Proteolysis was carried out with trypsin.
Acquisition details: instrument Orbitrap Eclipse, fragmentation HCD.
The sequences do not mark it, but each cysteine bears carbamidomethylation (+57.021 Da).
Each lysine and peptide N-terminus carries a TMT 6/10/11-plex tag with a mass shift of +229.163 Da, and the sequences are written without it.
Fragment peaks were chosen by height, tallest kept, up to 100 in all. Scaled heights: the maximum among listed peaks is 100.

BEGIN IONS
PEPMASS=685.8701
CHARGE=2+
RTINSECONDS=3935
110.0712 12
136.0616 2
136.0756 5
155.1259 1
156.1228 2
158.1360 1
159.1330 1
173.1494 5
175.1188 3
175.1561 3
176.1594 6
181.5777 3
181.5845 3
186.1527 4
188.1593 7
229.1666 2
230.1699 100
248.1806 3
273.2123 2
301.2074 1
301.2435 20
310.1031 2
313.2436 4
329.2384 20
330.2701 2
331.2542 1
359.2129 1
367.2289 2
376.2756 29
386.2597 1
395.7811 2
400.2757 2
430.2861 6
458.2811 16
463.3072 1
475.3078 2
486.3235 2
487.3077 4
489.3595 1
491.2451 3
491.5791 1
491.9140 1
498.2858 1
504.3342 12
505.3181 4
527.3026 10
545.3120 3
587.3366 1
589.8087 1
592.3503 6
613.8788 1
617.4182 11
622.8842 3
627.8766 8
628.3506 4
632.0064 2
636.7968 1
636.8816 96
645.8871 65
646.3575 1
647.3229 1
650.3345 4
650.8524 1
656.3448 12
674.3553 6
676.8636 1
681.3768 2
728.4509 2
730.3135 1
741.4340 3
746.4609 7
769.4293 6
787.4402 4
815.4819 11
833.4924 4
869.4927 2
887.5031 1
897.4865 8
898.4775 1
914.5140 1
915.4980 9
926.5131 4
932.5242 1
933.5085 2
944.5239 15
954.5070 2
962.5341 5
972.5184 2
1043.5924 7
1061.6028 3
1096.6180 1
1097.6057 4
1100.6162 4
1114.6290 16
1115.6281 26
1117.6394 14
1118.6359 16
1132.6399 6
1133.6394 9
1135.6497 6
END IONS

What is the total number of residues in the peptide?
Peptide length = 7 residues.

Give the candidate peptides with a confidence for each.
VES[Phospho]ELQK, probability 0.99

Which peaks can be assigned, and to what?
  230.1699 intact tag
  301.2435 a(1)
  329.2384 b(1)
  376.2756 y(1)
  430.2861 a(2)
  458.2811 b(2)
  486.3235 y(2)-H2O
  487.3077 y(2)-NH3
  504.3342 y(2)
  527.3026 b(3)-H3PO4
  617.4182 y(3)
  636.8816 precursor-H3PO4++
  656.3448 b(4)-H3PO4
  676.8636 precursor-H2O++
  728.4509 y(4)-H2O
  746.4609 y(4)
  769.4293 b(5)-H3PO4
  815.4819 y(5)-H3PO4
  897.4865 b(6)-H3PO4
  944.5239 y(6)-H3PO4

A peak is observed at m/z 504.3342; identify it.
At m/z 504.3342 the ion is y(2), which denotes the last 2 residues (QK), charge 1+.

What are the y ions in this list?
y1, y2, y3 and y4.

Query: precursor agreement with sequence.
The m/z should be 685.8703 in theory, so the error is -0.3 ppm.